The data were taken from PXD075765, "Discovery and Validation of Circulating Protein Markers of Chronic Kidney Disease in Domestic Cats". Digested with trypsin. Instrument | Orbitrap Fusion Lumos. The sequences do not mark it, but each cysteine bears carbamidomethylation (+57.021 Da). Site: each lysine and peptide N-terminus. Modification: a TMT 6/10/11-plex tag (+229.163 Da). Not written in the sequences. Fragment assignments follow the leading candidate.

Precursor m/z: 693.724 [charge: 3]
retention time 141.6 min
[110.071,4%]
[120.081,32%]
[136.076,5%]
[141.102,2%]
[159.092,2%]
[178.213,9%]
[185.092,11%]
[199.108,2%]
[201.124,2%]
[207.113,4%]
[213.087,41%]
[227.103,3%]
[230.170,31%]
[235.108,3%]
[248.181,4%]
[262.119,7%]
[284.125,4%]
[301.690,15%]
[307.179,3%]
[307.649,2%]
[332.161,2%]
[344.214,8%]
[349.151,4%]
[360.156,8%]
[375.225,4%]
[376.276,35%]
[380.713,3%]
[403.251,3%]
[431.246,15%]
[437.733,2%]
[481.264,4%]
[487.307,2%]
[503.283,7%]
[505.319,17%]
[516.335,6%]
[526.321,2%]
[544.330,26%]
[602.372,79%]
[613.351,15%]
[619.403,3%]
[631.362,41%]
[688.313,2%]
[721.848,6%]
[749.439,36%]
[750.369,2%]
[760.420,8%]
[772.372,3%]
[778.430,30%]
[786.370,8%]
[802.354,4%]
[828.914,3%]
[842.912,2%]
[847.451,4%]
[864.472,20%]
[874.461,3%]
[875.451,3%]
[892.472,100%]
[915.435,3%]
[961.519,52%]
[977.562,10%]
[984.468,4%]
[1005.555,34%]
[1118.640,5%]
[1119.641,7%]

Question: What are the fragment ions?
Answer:
y1	376.276
y2	505.319
y3	602.372
y3²⁺	301.690
y4	749.439
y4²⁺	375.225
y5	864.472
y6	961.519
y6²⁺	481.264
b1	344.214
b2	431.246
b3	544.330
b4	631.362
b5	778.430
b6	892.472
b7	1005.555
b8	1118.640
y2-H2O	487.307
b3-H2O	526.321
b4-H2O	613.351
b5-H2O	760.420
b6-H2O	874.461
b6-NH3	875.451
a2	403.251
a3	516.335
a7	977.562
internal PD-CO	185.092
internal PE-CO	199.108
internal SL	201.124
internal SF-CO	207.113
internal PD	213.087
internal PE	227.103
internal SF	235.108
internal FN	262.119
internal SFN	349.151
internal PDF	360.156
Imm-F	120.081
cleaved tag	230.170

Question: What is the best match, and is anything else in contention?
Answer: NSLSFNLIPDFPEK
Posterior probability: 99%